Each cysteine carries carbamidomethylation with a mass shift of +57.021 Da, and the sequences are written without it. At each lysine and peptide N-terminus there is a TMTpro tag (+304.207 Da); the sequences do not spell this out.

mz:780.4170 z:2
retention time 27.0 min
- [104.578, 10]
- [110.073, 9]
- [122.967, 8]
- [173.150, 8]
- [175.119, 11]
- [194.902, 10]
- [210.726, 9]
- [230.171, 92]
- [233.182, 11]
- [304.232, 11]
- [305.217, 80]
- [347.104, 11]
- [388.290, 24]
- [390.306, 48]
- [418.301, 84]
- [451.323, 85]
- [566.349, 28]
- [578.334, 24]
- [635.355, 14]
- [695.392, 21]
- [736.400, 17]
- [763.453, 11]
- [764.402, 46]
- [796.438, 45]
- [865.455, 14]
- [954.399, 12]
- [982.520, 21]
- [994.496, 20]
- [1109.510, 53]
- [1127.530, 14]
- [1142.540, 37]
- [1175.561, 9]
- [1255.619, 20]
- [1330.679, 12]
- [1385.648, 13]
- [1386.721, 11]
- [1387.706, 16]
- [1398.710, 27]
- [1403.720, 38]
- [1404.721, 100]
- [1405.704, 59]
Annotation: 451.323 [y1] | 566.349 [y2] | 695.392 [y3] | 796.438 [y4] | 982.520 [y6] | 1142.540 [y7] | 418.301 [b1] | 578.334 [b2] | 635.355 [b3] | 764.402 [b4] | 865.455 [b5] | 994.496 [b6] | 1109.510 [b7] | 390.306 [a1] | 736.400 [a4] | 347.104 [int(CGE)] | 305.217 [whole tag]
Peptide call: LCGETEDK
Est. probability: 99%
Could also be: none found
PTMs: only the fixed ones | Monoisotopic mass: 1558.8158 Da | Precursor mass error: +2.3 ppm | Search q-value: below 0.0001 | Taxon: Mus musculus | Neutral mass: 1558.819 Da | Residues whose order the peaks leave open: none

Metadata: The sample material stems from Mus musculus. Recorded for this sample: material: medial prefrontal cortex. Protein digestion was performed with trypsin. The measurements were made on Orbitrap Fusion Lumos.